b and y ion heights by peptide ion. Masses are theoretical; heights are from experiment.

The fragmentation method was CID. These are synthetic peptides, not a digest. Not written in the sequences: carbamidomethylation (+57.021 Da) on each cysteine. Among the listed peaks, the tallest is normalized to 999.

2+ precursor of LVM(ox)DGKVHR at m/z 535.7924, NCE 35
175.119 133 y1
213.160 83 b2
298.685 67 y5^2
312.178 133 y2
360.195 83 b3
411.246 183 y3
429.716 999 y7^2
475.222 166 b4
479.250 450 y8^2
596.363 366 y5
660.339 83 b6
711.390 283 y6
759.407 100 b7
858.425 300 y7
896.466 183 b8

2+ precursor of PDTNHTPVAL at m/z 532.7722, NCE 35
203.139 200 y2
213.087 33 b2
302.207 11 y3
314.135 22 b3
333.646 11 b6^2
382.172 33 b7^2
399.260 200 y4
428.178 11 b4
431.706 555 b8^2
467.225 999 b9^2
500.308 100 y5
565.237 78 b5
666.284 200 b6
751.410 11 y7
852.457 11 y8
862.405 455 b8
933.442 155 b9

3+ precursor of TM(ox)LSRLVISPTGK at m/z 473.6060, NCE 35
147.113 11 y1
201.621 45 y4^2
204.134 23 y2
245.137 45 y5^2
249.090 159 b2
301.679 57 y6^2
303.157 45 b5^2
351.213 34 y7^2
359.699 261 b6^2
362.174 68 b3
402.235 136 y4
409.234 477 b7^2
449.206 23 b4
465.776 114 b8^2
485.806 23 y9^2
489.267 250 y5
509.292 45 b9^2
529.322 227 y10^2
585.864 999 y11^2
602.351 874 y6
605.308 45 b5
636.853 23 b12^2
659.382 182 y12^2
701.419 79 y7
718.392 136 b6
817.460 91 b7
930.544 23 b8

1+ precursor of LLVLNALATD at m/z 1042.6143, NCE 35
439.328 14 b4
553.371 70 b5
604.294 98 y6
624.408 366 b6
717.378 113 y7
737.492 492 b7
808.529 943 b8
816.446 56 y8
909.577 999 b9
929.530 28 y9

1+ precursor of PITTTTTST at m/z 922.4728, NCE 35
312.192 428 b3
409.193 48 y4
413.239 428 b4
510.241 143 y5
514.287 761 b5
611.288 285 y6
615.335 761 b6
712.336 428 y7
716.383 999 b7
803.415 809 b8

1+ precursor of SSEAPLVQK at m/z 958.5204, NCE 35
275.171 20 y2
374.240 140 y3
375.151 40 b4
472.204 20 b5
487.324 20 y4
584.377 999 y5
585.288 160 b6
655.414 430 y6
684.356 410 b7
784.456 110 y7
812.415 170 b8
871.488 20 y8

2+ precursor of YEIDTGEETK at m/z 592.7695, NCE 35
248.160 30 y2
293.113 569 b2
377.203 20 y3
406.197 90 b3
446.717 10 y8^2
506.246 20 y4
521.224 70 b4
563.267 120 y5
622.272 30 b5
664.315 160 y6
779.342 450 y7
808.336 20 b7
892.426 999 y8
937.379 30 b8
1021.468 50 y9
1038.426 10 b9

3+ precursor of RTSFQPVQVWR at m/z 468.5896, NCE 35
175.119 10 y1
230.637 10 y3^2
246.632 10 b4^2
294.666 70 y4^2
310.661 420 b5^2
345.188 30 b3
359.188 210 b6^2
361.198 70 y2
392.727 719 y6^2
408.722 999 b7^2
456.756 120 y7^2
460.267 170 y3
492.257 200 b4
522.285 120 b9^2
530.290 40 y8^2
588.325 759 y4
615.325 30 b10^2
620.315 470 b5
687.394 30 y5
784.446 410 y6
816.436 30 b7

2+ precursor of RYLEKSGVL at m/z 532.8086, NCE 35
231.170 50 y2
320.172 90 b2
345.700 90 b5^2
373.226 70 y7^2
375.224 40 y4
389.216 150 b6^2
417.727 100 b7^2
433.256 380 b3
467.261 589 b8^2
503.319 150 y5
562.298 999 b4
632.361 30 y6
690.393 809 b5
745.445 20 y7
777.425 130 b6
834.447 120 b7
908.509 50 y8
933.515 30 b8